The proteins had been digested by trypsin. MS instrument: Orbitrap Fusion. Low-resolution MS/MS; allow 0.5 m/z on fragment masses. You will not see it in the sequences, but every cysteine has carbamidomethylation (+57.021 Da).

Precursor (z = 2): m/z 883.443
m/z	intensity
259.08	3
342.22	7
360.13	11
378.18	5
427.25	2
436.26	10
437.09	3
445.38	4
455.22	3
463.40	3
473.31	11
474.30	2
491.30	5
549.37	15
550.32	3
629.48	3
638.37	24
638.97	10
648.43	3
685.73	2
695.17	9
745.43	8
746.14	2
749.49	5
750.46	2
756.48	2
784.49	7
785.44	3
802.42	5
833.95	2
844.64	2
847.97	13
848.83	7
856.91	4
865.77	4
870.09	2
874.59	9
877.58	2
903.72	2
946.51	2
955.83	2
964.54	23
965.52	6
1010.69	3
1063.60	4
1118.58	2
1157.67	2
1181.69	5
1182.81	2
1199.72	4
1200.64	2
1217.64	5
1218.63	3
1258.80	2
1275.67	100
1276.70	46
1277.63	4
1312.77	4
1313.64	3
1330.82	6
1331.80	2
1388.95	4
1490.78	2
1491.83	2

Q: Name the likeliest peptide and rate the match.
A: EFTLPDVSQTVICTR
P(correct): 0.99

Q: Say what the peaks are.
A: y11 1275.67, y11 M+1 1276.70, y11++ 638.37, y8 964.54, y4 549.37, b4-H2O 473.31, b3-H2O 360.13, y3 436.26, y12++ 695.17, precursor-H2O++ 874.59, y13++ 745.43, b7-H2O 784.49, b12 1330.82, y8 M+1 965.52, b3 378.18, y6 749.49, b11 1217.64, b4 491.30, b7 802.42, b12-H2O 1312.77, y9 1063.60, b11-H2O 1199.72, b11 M+1 1218.63, b2-H2O 259.08, y4 M+1 550.32, a4 463.40, y3 M+1 437.09, y5 648.43, b13 1490.78, y6 M+1 750.46, y7 877.58, y8-H2O 946.51, b10 1118.58, b12 M+1 1331.80, b13 M+1 1491.83

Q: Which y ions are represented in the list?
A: y3, y4, y5, y6, y7, y8, y9, y11, y12 and y13.

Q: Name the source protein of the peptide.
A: Precorrin-4 C(11)-methyltransferase (cobM, A0AAC9QUW2), residues 125 to 139 (other genes whose proteins hold it: 1).

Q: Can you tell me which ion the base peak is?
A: m/z 1275.67 = y11; the last 11 residues (PDVSQTVICTR), charge 1+.